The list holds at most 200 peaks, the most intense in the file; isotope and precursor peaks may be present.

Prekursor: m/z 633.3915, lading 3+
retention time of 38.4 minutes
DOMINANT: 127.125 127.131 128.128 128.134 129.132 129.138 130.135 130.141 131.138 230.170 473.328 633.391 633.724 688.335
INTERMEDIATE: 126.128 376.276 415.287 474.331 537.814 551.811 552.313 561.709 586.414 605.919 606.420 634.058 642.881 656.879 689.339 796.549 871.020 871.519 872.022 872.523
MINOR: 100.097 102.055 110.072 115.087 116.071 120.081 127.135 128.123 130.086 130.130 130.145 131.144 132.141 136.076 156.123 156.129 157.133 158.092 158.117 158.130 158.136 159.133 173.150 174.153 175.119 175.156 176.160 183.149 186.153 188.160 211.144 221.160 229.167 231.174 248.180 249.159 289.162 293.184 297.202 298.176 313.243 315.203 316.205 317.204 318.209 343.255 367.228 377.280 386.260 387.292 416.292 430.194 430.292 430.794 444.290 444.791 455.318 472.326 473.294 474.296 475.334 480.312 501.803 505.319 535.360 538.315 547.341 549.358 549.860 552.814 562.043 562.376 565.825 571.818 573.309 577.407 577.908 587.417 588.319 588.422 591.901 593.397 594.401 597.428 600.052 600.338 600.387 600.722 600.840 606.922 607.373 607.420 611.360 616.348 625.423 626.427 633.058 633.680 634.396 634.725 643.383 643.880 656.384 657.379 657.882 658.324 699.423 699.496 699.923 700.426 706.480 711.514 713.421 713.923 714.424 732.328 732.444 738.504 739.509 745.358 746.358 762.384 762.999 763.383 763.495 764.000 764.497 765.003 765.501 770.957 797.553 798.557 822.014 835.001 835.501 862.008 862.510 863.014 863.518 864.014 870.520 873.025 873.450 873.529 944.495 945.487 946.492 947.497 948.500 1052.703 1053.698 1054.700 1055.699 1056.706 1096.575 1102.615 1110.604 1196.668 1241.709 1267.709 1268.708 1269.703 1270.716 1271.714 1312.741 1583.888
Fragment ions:
- y1, 376.276
- y2, 473.328
- y3, 586.414
- y4, 699.496
- y5, 796.549
- y6++, 577.407
- y7++, 605.919
- b2, 573.309
- b3, 688.335
- b4, 745.358
- b5, 1102.615
- b5++, 551.811
- b6++, 600.338
- b7, 1312.741
- b7++, 656.879
- b8++, 713.421
- y2-H2O, 455.318
- a1, 317.204
- p+++, 633.391
- internal GK[+229.1629]PL, 625.423
- intact tag, 230.170
- reporter, 126.128
- reporter, 127.125
- reporter, 127.131
- reporter, 127.135
- reporter, 128.123
- reporter, 128.128
- reporter, 128.134
- reporter, 129.132
- reporter, 129.138
- reporter, 130.130
- reporter, 130.135
- reporter, 130.141
- reporter, 130.145
- reporter, 131.138
- reporter, 131.144
- reporter 13C, 132.141
- intact tag 13C, 231.174
- y1 13C, 377.280
- y2 13C, 474.331
- y2 13C2, 475.334
- b5++ 13C, 552.313
- b5++ 13C2, 552.814
- y6++ 13C, 577.908
- y3 13C, 587.417
- y3 13C2, 588.422
- b6++ 13C, 600.840
- y7++ 13C, 606.420
- y7++ 13C2, 606.922
- y7++ 13C3, 607.420
- internal GK[+229.1629]PL 13C, 626.427
- p+++ 13C, 633.724
- p+++ 13C2, 634.058
- p+++ 13C3, 634.396
- b7++ 13C, 657.379
- b7++ 13C2, 657.882
- b3 13C, 689.339
- b8++ 13C, 713.923
- b8++ 13C2, 714.424
- b4 13C, 746.358
- y5 13C, 797.553
- y5 13C2, 798.557
Leading candidate: [+229.1629]-DK[+100.0160]DGK[+229.1629]PLLPK[+229.1629] (strong)
Modified residues: a TMT 6/10/11-plex tag on the N-terminus, succinylation on K2, a TMT 6/10/11-plex tag on K5 and a TMT 6/10/11-plex tag on K10
Chemical formula: C78[13C]12H151N16[15N]3O24
Calculated mass: 1897.1493 Da
Precursor error: +1.8 ppm
Share of listed intensity explained: 70%
Bonds covered: 8 of 9
Species: Mus musculus
Precursor neutral mass: 1897.153 Da
Order not fixed by the main ion series: D1-K2

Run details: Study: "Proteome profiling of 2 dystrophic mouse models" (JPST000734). Sample origin: Mus musculus. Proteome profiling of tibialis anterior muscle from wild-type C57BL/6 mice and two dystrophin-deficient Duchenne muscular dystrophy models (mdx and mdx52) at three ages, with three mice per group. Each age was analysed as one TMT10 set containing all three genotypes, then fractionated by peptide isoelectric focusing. Recorded for this sample: strain: C57BL/6 background; material: tibialis anterior muscle; health: mixed: healthy and Duchenne muscular dystrophy models; multiplexed genotypes: wild type, mdx, mdx52 (3 mice each); fraction: IEF fraction 56. The enzyme used for digestion was trypsin. The fragmentation method was HCD, and the measurements were made on Q Exactive.